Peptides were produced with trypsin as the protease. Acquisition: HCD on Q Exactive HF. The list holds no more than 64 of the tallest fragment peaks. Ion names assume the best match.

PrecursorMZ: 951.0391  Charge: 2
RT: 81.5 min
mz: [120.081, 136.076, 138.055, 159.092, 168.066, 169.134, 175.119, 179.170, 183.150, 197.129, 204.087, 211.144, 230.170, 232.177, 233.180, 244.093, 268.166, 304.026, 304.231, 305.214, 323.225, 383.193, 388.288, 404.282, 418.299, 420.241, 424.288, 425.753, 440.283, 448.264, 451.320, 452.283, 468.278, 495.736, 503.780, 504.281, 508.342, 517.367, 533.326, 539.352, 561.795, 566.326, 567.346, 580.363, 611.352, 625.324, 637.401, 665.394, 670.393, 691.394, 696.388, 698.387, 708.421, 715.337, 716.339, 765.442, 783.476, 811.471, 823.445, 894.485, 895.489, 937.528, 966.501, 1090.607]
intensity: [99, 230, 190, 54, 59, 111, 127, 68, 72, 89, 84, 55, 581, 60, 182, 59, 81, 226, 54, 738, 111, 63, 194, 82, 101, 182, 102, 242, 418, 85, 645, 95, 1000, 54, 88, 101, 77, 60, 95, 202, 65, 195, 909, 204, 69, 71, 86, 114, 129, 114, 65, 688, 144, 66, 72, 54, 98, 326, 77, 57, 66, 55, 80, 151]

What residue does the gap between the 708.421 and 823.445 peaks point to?
It works out to 115.024, which fits aspartate (D) (residue mass 115.027).

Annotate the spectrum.
451.320 y1+ | 580.363 y2+ | 708.421 y3+ | 823.445 y4+ | 894.485 y5+ | 1090.607 y7+ | 468.278 b1+ | 567.346 b2+ | 698.387 b3+ | 811.471 b4+ | 691.394 y3-NH3+ | 440.283 a1+ | 539.352 a2+ | 670.393 a3+ | 783.476 a4+ | 169.134 int PV-CO | 183.150 int LP-CO | 197.129 int PV | 211.144 int LP | 244.093 int DQ | 268.166 int PVA | 383.193 int PVAD | 136.076 Imm-Y | 305.214 whole tag

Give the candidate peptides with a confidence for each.
(tmtpro)-YVMLPVADQEK(tmtpro)
Reliability: 99%
Another precursor seems to contribute: (tmtpro)-FNVWDTAGQEK(tmtpro) (2+, m/z 952.02): 566.326 b2+ | 665.394 b3+ | 765.442 y4+ | 937.528 y6+ | 966.501 b5+